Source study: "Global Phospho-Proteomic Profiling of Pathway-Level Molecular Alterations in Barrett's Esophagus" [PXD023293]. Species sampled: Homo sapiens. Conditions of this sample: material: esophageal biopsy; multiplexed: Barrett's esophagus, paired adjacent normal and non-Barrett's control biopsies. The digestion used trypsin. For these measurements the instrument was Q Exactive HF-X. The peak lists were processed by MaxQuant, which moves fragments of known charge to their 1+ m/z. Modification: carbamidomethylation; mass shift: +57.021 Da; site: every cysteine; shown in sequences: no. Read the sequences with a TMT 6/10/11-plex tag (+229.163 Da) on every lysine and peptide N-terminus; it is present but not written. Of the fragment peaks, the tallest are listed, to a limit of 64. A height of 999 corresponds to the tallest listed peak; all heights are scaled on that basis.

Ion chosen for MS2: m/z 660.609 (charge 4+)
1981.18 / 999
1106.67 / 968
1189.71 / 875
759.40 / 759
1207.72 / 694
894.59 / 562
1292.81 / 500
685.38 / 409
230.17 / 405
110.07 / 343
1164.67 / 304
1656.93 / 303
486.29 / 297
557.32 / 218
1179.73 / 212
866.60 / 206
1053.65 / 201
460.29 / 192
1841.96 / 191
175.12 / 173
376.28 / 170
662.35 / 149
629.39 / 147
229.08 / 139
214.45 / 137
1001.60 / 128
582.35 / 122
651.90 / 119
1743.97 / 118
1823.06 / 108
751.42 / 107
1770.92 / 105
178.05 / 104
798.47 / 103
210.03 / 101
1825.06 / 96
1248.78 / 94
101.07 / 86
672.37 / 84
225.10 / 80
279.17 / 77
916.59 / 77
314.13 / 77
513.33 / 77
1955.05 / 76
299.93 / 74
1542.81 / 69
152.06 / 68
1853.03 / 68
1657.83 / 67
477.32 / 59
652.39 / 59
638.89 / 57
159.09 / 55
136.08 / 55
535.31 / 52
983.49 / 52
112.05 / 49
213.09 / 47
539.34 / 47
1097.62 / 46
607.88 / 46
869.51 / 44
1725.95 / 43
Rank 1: AGGAAQLALDKSDSHPSDALTR
Estimated confidence: 99%
Modified residues: only the fixed ones
Formula: C106[13C]8H189N31[15N]2O38
Calculated mass: 2638.4080 Da
Share of listed intensity explained: 34%
Protein's organism: Homo sapiens
Neutral mass: 2638.407 Da
Termini: one end was not made by the enzyme
Peak assignments: 175.12 y1, 460.29 y4, 662.35 y6, 759.40 y7, 983.49 y9, 1542.81 y12, 1657.83 y13, 1770.92 y14, 1841.96 y15, 1955.05 y16, 486.29 b4, 557.32 b5, 685.38 b6, 798.47 b7, 869.51 b8, 1097.62 b10, 1656.93 b13, 1743.97 b14, 1725.95 b14-H2O, 101.07 Q immonium, 110.07 H immonium, 230.17 cleaved tag